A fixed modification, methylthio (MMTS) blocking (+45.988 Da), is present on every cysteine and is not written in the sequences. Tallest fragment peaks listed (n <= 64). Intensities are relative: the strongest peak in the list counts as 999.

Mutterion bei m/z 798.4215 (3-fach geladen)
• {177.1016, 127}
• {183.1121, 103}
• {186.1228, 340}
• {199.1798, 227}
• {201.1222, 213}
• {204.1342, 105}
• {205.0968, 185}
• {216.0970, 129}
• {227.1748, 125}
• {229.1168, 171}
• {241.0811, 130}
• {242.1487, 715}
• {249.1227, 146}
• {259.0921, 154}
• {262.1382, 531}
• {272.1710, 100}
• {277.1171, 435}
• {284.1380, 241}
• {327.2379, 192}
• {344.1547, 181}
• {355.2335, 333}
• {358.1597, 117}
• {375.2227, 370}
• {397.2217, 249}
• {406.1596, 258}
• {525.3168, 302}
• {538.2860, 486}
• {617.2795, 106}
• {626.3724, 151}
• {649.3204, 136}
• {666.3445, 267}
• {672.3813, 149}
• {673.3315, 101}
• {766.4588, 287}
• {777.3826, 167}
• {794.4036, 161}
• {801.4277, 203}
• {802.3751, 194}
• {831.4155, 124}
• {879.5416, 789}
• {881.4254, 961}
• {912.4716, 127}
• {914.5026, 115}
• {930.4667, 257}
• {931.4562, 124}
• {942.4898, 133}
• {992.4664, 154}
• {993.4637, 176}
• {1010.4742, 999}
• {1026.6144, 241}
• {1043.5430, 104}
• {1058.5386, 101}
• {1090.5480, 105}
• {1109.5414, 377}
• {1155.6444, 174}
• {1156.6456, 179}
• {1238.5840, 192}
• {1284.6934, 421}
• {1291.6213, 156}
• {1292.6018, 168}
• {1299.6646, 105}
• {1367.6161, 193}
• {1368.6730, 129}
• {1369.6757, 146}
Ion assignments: LI-28 internal at 199.1798; EV-28 internal at 201.1222; SQ internal at 216.0970; LI internal at 227.1748; EV internal at 229.1168; EE-18 internal at 241.0811; b3 at 242.1487; FE-28 internal at 249.1227; EE internal at 259.0921; y2 at 262.1382; FE internal at 277.1171; PW internal at 284.1380; a4 at 327.2379; SQQ internal at 344.1547; b4 at 355.2335; EEV internal at 358.1597; y3 at 375.2227; PWI internal at 397.2217; FEE internal at 406.1596; IKPW internal at 525.3168; y4 at 538.2860; y5-17 at 649.3204; y5 at 666.3445; PWIFE internal at 673.3315; b7 at 766.4588; y6-17 at 777.3826; y6 at 794.4036; PWIFEE internal at 802.3751; b8 at 879.5416; y7 at 881.4254; y8-18 at 992.4664; y8-18 13C at 993.4637; y8 at 1010.4742; b9 at 1026.6144; y9 at 1109.5414; b10 at 1155.6444; b10 13C at 1156.6456; y10 at 1238.5840; b11 at 1284.6934; y11 at 1367.6161
Proposed peptide: GALIKPWIFEEVESQQYLDK
Estimated confidence: 99%
Modified residues: none | Precursor error: +4.7 ppm | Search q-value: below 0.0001 | Measured neutral mass: 2392.243 Da | Order not shown by the fragments: G1-L3, K5-W7, D19-K20

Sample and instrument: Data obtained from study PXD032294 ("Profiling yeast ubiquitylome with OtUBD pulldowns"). Taxon: Saccharomyces cerevisiae. Sample details: material: whole cell lysate, affinity pulldown eluate; medium: YPD; time: mid-exponential phase. The proteins were cleaved with trypsin. Instrument = Q Exactive.